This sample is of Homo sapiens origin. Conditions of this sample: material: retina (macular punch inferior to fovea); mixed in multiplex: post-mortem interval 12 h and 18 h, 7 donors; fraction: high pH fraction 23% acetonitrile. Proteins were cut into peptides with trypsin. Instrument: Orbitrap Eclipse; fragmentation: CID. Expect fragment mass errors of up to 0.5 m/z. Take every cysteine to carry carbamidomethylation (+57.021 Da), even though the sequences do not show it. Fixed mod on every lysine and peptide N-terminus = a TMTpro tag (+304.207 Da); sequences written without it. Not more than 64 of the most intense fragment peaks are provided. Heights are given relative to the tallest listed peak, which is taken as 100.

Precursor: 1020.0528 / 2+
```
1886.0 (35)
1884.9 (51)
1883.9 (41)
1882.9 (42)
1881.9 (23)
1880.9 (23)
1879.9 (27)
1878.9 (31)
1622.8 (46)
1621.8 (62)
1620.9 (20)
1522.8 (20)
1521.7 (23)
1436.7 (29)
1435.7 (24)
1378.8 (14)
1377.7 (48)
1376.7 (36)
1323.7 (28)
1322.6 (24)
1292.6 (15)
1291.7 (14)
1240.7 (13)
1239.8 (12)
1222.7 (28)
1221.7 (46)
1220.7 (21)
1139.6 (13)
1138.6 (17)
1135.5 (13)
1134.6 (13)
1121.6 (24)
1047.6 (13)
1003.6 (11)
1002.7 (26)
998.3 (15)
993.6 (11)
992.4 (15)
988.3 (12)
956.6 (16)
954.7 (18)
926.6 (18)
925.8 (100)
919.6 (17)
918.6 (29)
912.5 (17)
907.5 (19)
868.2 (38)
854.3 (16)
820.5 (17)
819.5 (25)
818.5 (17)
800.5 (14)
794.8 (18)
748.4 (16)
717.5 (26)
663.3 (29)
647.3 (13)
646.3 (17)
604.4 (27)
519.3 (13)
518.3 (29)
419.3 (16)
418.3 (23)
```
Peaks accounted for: 418.3 -> b1, 419.3 -> y3, 518.3 -> y4, 519.3 -> y4 isotope, 604.4 -> b3, 647.3 -> y5, 717.5 -> b4, 748.4 -> y6, 800.5 -> b5-H2O, 818.5 -> b5, 819.5 -> y7, 820.5 -> y7 isotope, 918.6 -> y8, 919.6 -> y8 isotope, 1047.6 -> y9, 1121.6 -> b8, 1134.6 -> y10, 1220.7 -> b9, 1221.7 -> y11, 1222.7 -> y11 isotope, 1291.7 -> b10, 1322.6 -> y12, 1435.7 -> y13, 1521.7 -> b12, 1522.8 -> b12 isotope, 1620.9 -> b13, 1621.8 -> y15, 1622.8 -> y15 isotope
Candidates, best first:
#1 LGELTSSEVATEVPFR [confident]
Molecular formula: C84[13C]7H148N20[15N]2O30 | Calculated mass: 2038.0907 Da | Precursor error: +0.2 ppm | Matched intensity: 42% | Bond coverage: 12 of 15 | Observed mass: 2038.091 Da | Specificity: one end was not made by the enzyme